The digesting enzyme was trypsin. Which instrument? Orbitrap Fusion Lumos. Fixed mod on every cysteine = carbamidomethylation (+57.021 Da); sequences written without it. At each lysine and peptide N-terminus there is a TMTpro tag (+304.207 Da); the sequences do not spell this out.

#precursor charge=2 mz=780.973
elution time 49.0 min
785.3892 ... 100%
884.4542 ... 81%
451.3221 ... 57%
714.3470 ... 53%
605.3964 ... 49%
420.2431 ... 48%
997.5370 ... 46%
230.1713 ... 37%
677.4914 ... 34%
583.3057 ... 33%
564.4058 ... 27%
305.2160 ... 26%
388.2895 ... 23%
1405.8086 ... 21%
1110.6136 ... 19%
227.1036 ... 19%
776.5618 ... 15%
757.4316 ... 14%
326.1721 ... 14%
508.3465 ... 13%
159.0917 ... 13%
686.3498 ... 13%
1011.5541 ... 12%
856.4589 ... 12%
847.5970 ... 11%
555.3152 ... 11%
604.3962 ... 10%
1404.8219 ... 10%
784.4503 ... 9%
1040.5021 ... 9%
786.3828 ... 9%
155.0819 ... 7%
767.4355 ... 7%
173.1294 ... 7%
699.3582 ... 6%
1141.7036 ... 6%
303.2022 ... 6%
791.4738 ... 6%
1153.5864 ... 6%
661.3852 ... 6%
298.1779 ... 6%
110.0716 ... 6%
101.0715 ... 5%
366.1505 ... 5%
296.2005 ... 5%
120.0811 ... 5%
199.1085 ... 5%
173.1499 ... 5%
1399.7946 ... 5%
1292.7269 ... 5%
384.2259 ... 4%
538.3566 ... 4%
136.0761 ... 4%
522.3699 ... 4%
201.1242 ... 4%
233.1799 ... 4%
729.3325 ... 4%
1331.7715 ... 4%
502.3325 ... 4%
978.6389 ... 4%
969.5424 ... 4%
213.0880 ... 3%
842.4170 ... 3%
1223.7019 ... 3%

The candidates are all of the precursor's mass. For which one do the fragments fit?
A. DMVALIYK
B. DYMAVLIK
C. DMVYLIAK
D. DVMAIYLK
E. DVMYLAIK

Candidate B. How many b and y ions does each candidate match? 4 for A, 14 for B, 4 for C, 6 for D and 6 for E.

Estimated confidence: 99%
Peak annotations:
451.3221 → y1
564.4058 → y2
677.4914 → y3
776.5618 → y4
847.5970 → y5
978.6389 → y6
1141.7036 → y7
420.2431 → b1
583.3057 → b2
714.3470 → b3
785.3892 → b4
884.4542 → b5
997.5370 → b6
1110.6136 → b7
555.3152 → a2
686.3498 → a3
856.4589 → a5
969.5424 → a6
366.1505 → int. YMA
136.0761 → Imm-Y
305.2160 → tag ion